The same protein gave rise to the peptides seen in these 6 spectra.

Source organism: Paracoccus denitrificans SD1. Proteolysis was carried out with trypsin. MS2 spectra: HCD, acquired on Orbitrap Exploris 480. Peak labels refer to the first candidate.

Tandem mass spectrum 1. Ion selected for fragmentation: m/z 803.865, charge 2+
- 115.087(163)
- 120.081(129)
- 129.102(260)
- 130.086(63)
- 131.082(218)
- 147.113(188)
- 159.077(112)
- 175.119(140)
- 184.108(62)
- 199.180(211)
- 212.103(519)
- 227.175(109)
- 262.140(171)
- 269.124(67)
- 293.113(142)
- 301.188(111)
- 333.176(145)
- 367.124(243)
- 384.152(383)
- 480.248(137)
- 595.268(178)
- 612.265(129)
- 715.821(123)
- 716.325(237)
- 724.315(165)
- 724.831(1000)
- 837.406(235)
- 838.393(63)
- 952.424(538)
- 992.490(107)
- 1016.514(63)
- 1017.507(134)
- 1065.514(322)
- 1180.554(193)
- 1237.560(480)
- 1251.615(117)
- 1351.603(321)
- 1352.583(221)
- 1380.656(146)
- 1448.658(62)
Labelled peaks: {"147.113": "y1", "262.140": "y2", "333.176": "y3", "480.248": "y4", "595.268": "y5", "724.315": "y6", "837.406": "y7", "952.424": "y8", "1065.514": "y9", "1237.560": "y11", "1351.603": "y12", "1448.658": "y13", "724.831": "y13(2+)", "159.077": "b2", "129.102": "y1-18", "130.086": "y1-17", "715.821": "y13-18(2+)", "716.325": "y13-17(2+)", "131.082": "a2", "184.108": "int PN-28", "212.103": "int PN", "269.124": "int PNG", "384.152": "int PNGD", "612.265": "int PNGDID", "120.081": "F immonium"}
First choice: SAPNGDIDLEDFADK, probability 99%

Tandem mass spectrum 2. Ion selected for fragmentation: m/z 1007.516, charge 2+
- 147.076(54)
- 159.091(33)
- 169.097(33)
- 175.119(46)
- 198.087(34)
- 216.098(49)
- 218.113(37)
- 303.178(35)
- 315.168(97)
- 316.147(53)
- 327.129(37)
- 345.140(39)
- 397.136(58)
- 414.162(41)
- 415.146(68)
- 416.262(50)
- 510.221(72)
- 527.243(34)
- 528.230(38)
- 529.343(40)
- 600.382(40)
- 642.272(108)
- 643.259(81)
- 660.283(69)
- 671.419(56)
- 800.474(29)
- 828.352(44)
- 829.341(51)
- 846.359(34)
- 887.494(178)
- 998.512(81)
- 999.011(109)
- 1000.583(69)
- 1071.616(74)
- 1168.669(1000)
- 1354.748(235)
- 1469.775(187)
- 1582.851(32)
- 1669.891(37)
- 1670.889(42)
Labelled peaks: {"175.119": "y1", "303.178": "y2", "416.262": "y3", "529.343": "y4", "600.382": "y5", "671.419": "y6", "887.494": "y8", "1000.583": "y9", "1071.616": "y10", "1168.669": "y11", "1354.748": "y12", "1469.775": "y13", "1582.851": "y14", "1669.891": "y15", "216.098": "b2", "345.140": "b3", "660.283": "b6", "846.359": "b7", "198.087": "b2-18", "327.129": "b3-18", "414.162": "b4-18", "415.146": "b4-17", "527.243": "b5-18", "528.230": "b5-17", "642.272": "b6-18", "643.259": "b6-17", "828.352": "b7-18", "829.341": "b7-17", "998.512": "precursor-18(2+)", "999.011": "precursor-17(2+)", "169.097": "int PA", "159.091": "W immonium", "1670.889": "y15 13C"}
First choice: QSESLDWPALSEAALLQR, probability 99%

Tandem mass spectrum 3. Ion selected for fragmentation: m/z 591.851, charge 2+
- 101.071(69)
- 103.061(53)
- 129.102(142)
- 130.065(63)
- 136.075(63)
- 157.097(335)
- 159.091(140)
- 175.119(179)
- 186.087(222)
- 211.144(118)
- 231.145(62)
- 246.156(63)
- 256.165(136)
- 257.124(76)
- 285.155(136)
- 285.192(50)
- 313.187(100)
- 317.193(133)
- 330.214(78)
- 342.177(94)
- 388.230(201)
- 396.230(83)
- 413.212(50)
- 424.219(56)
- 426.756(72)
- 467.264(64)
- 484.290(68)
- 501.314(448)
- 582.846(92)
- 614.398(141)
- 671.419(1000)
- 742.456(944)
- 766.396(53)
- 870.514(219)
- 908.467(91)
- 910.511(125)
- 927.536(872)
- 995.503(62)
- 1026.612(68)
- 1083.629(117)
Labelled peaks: {"175.119": "y1", "246.156": "y2", "317.193": "y3", "388.230": "y4", "501.314": "y5", "614.398": "y6", "671.419": "y7", "742.456": "y8", "870.514": "y9", "927.536": "y10", "1026.612": "y11", "1083.629": "y12", "157.097": "b2", "256.165": "b3", "313.187": "b4", "484.290": "y5-17", "910.511": "y10-17", "424.219": "b5-17", "129.102": "a2", "285.192": "a4", "582.846": "precursor-18(2+)", "186.087": "int GQ", "257.124": "int GQA", "285.155": "int VGQ", "342.177": "int GVGQ", "101.071": "Q immonium"}
First choice: VGVGQAGILAAAR, probability 99%

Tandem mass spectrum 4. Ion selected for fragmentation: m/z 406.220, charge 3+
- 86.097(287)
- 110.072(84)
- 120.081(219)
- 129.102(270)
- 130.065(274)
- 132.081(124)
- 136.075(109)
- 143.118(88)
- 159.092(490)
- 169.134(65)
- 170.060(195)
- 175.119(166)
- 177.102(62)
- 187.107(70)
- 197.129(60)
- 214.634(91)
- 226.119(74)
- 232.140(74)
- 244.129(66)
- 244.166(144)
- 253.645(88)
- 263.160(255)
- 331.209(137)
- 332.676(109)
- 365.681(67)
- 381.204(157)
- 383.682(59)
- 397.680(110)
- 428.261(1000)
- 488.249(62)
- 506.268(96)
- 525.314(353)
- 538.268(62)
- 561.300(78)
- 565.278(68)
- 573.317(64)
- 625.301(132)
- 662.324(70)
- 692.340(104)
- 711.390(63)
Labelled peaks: {"175.119": "y1", "232.140": "y2", "331.209": "y3", "428.261": "y4", "214.634": "y4(2+)", "525.314": "y5", "263.160": "y5(2+)", "711.390": "y6", "692.340": "b5", "488.249": "b4-18", "187.107": "a2", "169.134": "int PV-28", "197.129": "int PV", "244.129": "int DK", "136.075": "Y immonium", "159.092": "W immonium"}
First choice: VDKYWPPVGR, probability 99%

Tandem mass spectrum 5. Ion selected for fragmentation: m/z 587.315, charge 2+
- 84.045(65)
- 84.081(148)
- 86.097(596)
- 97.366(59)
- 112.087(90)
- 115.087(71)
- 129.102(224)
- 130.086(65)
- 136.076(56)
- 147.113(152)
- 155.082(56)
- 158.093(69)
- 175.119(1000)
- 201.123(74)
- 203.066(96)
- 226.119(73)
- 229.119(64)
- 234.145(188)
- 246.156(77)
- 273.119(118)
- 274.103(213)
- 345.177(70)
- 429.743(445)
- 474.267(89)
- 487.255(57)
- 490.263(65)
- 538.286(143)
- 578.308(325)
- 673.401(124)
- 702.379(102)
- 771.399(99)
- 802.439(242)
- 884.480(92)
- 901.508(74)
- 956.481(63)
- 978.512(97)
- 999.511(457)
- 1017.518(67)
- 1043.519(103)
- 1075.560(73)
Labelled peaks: {"175.119": "y1", "474.267": "y4", "702.379": "y6", "429.743": "y7(2+)", "487.255": "y8(2+)", "201.123": "b2", "771.399": "b7", "884.480": "b8", "999.511": "b9", "158.093": "y1-17", "273.119": "y2-17", "956.481": "y8-17", "1043.519": "y9-17", "578.308": "precursor-18(2+)", "203.066": "int SD", "229.119": "int DL", "86.097": "L/I immonium", "112.087": "R-17 immonium"}
First choice: LSDRDLALDR, probability 99%

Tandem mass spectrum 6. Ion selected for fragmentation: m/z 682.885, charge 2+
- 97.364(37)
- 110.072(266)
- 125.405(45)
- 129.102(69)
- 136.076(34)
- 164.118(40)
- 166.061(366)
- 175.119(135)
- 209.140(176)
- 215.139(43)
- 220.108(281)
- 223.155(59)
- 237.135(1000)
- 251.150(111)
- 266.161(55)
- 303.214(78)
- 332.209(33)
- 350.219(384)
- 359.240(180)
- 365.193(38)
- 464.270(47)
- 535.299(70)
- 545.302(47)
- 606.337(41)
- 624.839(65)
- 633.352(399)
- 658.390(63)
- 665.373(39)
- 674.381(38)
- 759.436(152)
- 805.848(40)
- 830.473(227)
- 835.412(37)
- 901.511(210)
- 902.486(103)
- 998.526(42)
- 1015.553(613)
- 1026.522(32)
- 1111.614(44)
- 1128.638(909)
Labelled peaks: {"175.119": "y1", "359.240": "y3", "545.302": "y5", "658.390": "y6", "759.436": "y7", "830.473": "y8", "901.511": "y9", "1015.553": "y10", "1128.638": "y11", "633.352": "y12(2+)", "237.135": "b2", "350.219": "b3", "535.299": "b5", "606.337": "b6", "998.526": "y10-17", "1111.614": "y11-17", "624.839": "y12-17(2+)", "332.209": "b3-18", "209.140": "a2", "215.139": "int TL", "223.155": "int HL-28", "251.150": "int HL", "365.193": "int HLN", "110.072": "H immonium"}
First choice: VHLNAATLADALR, probability 99%

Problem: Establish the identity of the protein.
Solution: Glycine dehydrogenase (decarboxylating) (gcvP, A1B4J2).

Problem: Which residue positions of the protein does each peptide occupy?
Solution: QSESLDWPALSEAALLQR (53-70), VHLNAATLADALR (360-372), VGVGQAGILAAAR (391-403), LSDRDLALDR (483-492), SAPNGDIDLEDFADK (611-625), VDKYWPPVGR (908-917).

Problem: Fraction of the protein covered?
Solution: 79 of 942 residues; coverage 8%.